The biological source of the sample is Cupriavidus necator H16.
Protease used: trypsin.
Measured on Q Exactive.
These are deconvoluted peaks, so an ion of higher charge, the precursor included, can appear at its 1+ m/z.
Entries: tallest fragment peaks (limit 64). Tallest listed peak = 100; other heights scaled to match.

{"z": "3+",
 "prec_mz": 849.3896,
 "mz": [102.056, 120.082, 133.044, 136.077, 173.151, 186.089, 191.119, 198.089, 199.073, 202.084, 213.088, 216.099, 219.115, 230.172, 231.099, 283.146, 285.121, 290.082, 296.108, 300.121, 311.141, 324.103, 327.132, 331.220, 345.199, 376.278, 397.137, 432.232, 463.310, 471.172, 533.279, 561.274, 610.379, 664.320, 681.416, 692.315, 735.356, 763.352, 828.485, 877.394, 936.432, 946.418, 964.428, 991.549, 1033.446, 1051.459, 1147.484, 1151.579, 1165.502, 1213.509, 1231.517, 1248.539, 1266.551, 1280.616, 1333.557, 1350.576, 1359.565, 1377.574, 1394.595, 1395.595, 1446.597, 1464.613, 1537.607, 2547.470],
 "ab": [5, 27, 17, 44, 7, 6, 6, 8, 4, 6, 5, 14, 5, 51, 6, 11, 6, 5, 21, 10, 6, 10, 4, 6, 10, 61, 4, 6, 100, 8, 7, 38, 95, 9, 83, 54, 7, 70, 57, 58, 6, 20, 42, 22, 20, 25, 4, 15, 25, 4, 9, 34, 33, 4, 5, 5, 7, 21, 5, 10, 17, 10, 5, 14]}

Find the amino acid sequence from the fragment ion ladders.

Precursor (3+) at m/z 849.3896: neutral mass 2545.147 Da.

y ions in order from the C-terminus, measured from water plus a proton (19.018):
y1 376.278: +357.260 = K(+229.16)
y2 463.310: +87.032 = S
y3 610.379: +147.069 = F
y4 681.416: +71.037 = A
y5 828.485: +147.069 = F
y6 991.549: +163.064 = Y
y7 1151.579: +160.030 = C(+57.02)
y8 1280.616: +129.037 = E
MH+ exceeds the last y ion by 1265.54, corresponding to a gap that this step does not resolve

b series, reading in from the N-terminus, initial value a proton (1.007):
b1 345.199: +344.192 = D with the terminal +229.16
b2 432.232: +87.033 = S
b3 561.274: +129.042 = E
b4 692.315: +131.041 = M
b5 763.352: +71.037 = A
b6 877.394: +114.042 = N
b7 964.428: +87.034 = S
b8 1051.459: +87.031 = S
b9 1165.502: +114.043 = N
b10 1266.551: +101.049 = T
b11 1395.595: +129.044 = E

Matched peptide: [TMT6plex]-DSEMANSSNTEC[Carbamidomethyl]YFAFSK[TMT6plex]. Calculated mass: 2545.151 Da.

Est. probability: 99%
Fragment annotation: 102.056 imm(E), 120.082 imm(F), 133.044 imm(C(cam)), 136.077 imm(Y), 186.089 int AN, 191.119 int FA-28, 198.089 int NT-18, 202.084 int NS, 213.088 int TE-18, 216.099 int NT, 219.115 int FA, 230.172 cleaved tag, 231.099 int TE, 283.146 int YF-28, 290.082 int EC[Carbamidomethyl], 296.108 int C[Carbamidomethyl]Y-28, 311.141 int YF, 324.103 int C[Carbamidomethyl]Y, 345.199 b1, 376.278 y1, 432.232 b2, 463.310 y2, 471.172 int C[Carbamidomethyl]YF, 533.279 a3, 561.274 b3, 610.379 y3, 664.320 a4, 681.416 y4, 692.315 b4, 735.356 a5, 763.352 b5, 828.485 y5, 877.394 b6, 936.432 a7, 946.418 b7-18, 964.428 b7, 991.549 y6, 1033.446 b8-18, 1051.459 b8, 1147.484 b9-18, 1151.579 y7, 1165.502 b9, 1248.539 b10-18, 1266.551 b10, 1280.616 y8, 1377.574 b11-18, 1395.595 b11, 1537.607 b12-18